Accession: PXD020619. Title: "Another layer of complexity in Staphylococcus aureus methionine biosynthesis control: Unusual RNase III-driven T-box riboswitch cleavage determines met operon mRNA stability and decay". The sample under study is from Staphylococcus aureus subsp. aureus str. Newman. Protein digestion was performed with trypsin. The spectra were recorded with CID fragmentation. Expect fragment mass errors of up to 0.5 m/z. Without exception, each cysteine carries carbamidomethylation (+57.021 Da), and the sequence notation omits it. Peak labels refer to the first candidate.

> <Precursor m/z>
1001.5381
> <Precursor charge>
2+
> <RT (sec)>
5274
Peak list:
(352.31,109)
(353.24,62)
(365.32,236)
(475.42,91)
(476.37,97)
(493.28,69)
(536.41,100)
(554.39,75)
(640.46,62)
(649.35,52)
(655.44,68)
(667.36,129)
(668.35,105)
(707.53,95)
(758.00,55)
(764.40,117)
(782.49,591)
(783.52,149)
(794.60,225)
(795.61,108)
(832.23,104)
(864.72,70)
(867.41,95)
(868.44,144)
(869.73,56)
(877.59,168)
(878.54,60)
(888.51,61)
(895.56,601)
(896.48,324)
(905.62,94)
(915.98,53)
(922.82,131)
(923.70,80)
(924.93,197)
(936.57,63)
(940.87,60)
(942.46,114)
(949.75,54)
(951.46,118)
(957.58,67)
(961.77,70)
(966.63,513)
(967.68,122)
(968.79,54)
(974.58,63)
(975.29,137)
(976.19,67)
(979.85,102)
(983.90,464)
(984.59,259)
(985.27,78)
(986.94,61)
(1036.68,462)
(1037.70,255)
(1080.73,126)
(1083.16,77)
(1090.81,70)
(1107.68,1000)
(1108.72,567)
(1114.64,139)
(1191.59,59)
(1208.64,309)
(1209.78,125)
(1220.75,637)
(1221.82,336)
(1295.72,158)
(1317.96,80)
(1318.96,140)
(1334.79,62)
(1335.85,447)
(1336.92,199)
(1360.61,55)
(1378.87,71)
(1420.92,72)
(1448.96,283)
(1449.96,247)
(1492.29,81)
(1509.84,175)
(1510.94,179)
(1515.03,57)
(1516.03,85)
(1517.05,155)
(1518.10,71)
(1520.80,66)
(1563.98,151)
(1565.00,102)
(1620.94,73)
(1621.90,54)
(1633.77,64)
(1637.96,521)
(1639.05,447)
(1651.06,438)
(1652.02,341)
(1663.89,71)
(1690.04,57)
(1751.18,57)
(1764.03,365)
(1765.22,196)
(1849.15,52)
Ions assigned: 352.31 is b3; 365.32 is y3; 475.42 is y4-H2O; 476.37 is y4-NH3; 493.28 is y4; 536.41 is b5-H2O; 554.39 is b5; 649.35 is b6-H2O; 667.36 is b6; 707.53 is y6; 764.40 is b7-H2O; 782.49 is b7; 783.52 is b7+i; 794.60 is y7; 795.61 is y7+i; 877.59 is b8-H2O; 895.56 is b8; 896.48 is b8+i; 905.62 is y8-NH3; 922.82 is y8; 923.70 is y8+i; 951.46 is y17²⁺; 966.63 is b9; 967.68 is b9+i; 1036.68 is y9; 1037.70 is y9+i; 1080.73 is b10; 1090.81 is y10-NH3; 1107.68 is y10; 1108.72 is y10+i; 1191.59 is b11-NH3; 1208.64 is b11; 1209.78 is b11+i; 1220.75 is y11; 1221.82 is y11+i; 1295.72 is b12; 1317.96 is y12-H2O; 1335.85 is y12; 1336.92 is y12+i; 1378.87 is b13-H2O; 1448.96 is y13; 1449.96 is y13+i; 1509.84 is b14; 1510.94 is b14+i; 1563.98 is y14; 1565.00 is y14+i; 1620.94 is b15-NH3; 1621.90 is b15-NH3+i; 1637.96 is b15; 1639.05 is b15+i; 1651.06 is y15; 1652.02 is y15+i; 1764.03 is y16; 1765.22 is y16+i
Plausible peptides:
#1 THLSDLDIANQSTLQPIK[+8.0142]: 0.99
PTMs: a heavy SILAC label on K18
Calculated monoisotopic mass: 2001.0622 Da
Error: -0.3 ppm
Bonds covered: 14 of 17
Source protein: Formate--tetrahydrofolate ligase (fhs, A6QHR5)
Residues: 2-19
Organism: Staphylococcus aureus
Precursor neutral mass: 2001.062 Da
Order taken from the database: T13-L14, P16-K18